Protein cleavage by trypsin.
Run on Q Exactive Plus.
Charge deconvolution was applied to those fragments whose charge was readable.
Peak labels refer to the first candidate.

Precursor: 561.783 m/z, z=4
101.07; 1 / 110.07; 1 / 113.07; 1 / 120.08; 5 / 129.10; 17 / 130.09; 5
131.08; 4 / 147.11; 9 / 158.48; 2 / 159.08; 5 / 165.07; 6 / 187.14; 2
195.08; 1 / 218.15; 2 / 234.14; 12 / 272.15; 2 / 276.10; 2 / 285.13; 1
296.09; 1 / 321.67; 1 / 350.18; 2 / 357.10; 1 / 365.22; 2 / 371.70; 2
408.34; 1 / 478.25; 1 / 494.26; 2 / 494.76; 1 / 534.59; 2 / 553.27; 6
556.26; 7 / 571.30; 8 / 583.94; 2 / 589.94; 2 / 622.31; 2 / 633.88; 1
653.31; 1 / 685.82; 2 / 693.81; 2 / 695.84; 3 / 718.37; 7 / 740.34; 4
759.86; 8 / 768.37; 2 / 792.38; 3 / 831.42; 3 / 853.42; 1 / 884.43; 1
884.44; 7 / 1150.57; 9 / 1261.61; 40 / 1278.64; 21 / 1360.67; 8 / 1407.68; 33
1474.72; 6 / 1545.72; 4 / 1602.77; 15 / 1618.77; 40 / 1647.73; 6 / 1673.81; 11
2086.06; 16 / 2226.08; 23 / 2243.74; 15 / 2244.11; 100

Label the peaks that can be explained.
y1 147.11
y2 218.15
y3 365.22
y7 831.42
y11 1261.61
y12 1360.67
y13 1474.72
y15 1602.77
y16 1673.81
y18+++ 653.31
y19 2086.06
b2 159.08
b5 571.30
b6++ 321.67
b7++ 350.18
b9 884.44
y1-H2O 129.10
y1-NH3 130.09
y11-H2O++ 622.31
b16-H2O 1647.73
a2 131.08
p 2244.11
H immonium 110.07
F immonium 120.08

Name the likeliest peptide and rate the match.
{"GTKFHAGANVGC[+57.0215]GRDHTLFAK": "99%"}

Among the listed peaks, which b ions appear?
b2, b5, b6, b7 and b9.